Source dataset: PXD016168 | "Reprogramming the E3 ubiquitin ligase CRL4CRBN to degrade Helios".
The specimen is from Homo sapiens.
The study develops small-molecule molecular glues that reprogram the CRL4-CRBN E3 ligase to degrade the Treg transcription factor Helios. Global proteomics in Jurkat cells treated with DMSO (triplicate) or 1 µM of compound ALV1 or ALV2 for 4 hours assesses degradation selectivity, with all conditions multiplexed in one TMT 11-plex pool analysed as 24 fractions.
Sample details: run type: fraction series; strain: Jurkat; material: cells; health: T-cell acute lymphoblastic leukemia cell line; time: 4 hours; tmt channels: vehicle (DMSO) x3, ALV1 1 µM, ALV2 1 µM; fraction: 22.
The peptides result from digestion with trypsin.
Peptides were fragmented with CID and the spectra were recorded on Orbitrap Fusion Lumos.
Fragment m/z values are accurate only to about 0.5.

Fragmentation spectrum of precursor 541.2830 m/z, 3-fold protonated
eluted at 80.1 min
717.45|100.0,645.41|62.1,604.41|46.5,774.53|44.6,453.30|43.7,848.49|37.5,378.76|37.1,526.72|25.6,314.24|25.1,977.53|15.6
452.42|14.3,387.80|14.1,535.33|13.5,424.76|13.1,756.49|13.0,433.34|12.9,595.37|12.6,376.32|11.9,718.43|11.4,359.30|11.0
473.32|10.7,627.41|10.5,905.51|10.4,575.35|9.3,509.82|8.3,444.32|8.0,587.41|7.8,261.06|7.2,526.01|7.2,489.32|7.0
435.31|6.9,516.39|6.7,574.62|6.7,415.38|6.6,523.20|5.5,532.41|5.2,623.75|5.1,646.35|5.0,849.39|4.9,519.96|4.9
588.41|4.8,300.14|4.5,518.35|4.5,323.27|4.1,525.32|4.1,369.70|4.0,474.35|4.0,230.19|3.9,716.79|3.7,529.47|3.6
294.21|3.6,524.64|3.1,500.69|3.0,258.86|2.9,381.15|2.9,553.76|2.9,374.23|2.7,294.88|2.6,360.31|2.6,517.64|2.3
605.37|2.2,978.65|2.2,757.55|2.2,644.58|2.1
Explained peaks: 323.27 (y4++); 359.30 (b5++ or y1-NH3+); 374.23 (a2+); 376.32 (y1+); 378.76 (y5-H2O++); 387.80 (y5++); 415.38 (y2-H2O+); 424.76 (b6++); 433.34 (y2+); 453.30 (y6++); 473.32 (b3+); 474.35 (b3+ isotope); 489.32 (b7++); 509.82 (y7++); 516.39 (y3+); 535.33 (p-H2O+++); 575.35 (y8++); 595.37 (b9++); 604.41 (b4+); 605.37 (b4+ isotope); 627.41 (y4-H2O+); 645.41 (y4+); 646.35 (y4+ isotope); 717.45 (b5+); 718.43 (b5+ isotope); 756.49 (y5-H2O+); 757.55 (y5-H2O+ isotope); 774.53 (y5+); 848.49 (b6+); 849.39 (b6+ isotope); 905.51 (y6+); 977.53 (b7+); 978.65 (b7+ isotope)
Match: [+229.1629]-GDAMIMEET[-18.0106]GK[+229.1629]
Est. probability: 85%
Formula: C63[13C]8H118N14[15N]2O22S2
Theoretical neutral mass: 1620.8257 Da
Mass error: +0.9 ppm
Backbone bonds with an ion: 8 of 10
Species: Homo sapiens
Neutral mass: 1620.827 Da
Order not shown by the fragments: G1-A3